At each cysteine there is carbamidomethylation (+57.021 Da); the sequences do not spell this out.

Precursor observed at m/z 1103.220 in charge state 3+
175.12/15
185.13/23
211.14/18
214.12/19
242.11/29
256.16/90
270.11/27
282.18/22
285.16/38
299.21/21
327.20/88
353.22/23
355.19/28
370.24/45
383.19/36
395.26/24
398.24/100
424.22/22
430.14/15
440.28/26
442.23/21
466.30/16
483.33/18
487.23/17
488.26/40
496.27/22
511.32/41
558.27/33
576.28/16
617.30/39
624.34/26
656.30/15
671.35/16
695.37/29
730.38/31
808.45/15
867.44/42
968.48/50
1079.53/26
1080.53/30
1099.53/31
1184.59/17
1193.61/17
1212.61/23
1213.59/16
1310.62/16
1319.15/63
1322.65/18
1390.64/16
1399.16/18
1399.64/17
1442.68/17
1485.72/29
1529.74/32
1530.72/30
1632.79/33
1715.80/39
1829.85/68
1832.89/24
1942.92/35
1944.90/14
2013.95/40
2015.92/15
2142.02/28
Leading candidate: AALAALCPGDLIQAINGESTELMTHLEAQNR, almost certain
Share of listed intensity explained: 68%; Backbone bonds with an ion: 21 of 30; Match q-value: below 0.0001; Observed mass: 3306.638 Da
Annotation:
- 175.12: y1+
- 185.13: internal AL
- 256.16: b3+
- 270.11: internal PGD
- 285.16: internal ING
- 299.21: a4+
- 327.20: b4+
- 370.24: a5+
- 383.19: internal PGDL
- 398.24: b5+
- 430.14: internal CPGD
- 442.23: internal LEAQ
- 483.33: a6+
- 488.26: y4+
- 496.27: internal PGDLI
- 511.32: b6+
- 617.30: y5+
- 624.34: internal PGDLIQ
- 671.35: b7+
- 730.38: y6+
- 867.44: y7+
- 968.48: y8+
- 1079.53: y30+++
- 1099.53: y9+
- 1184.59: y21++
- 1212.61: y10+
- 1310.62: y24-NH3++
- 1319.15: y24++
- 1390.64: y25-NH3++
- 1399.16: y25++
- 1529.74: y13+
- 1715.80: y15+
- 1829.85: y16+
- 1942.92: y17+
- 2013.95: y18+
- 2142.02: y19+

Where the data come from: Sample origin: Homo sapiens. The sample: material: primary meningeal cells; extract: tryptic digest, total proteome. Digestion was done with trypsin. Instrument for these spectra: Q Exactive HF.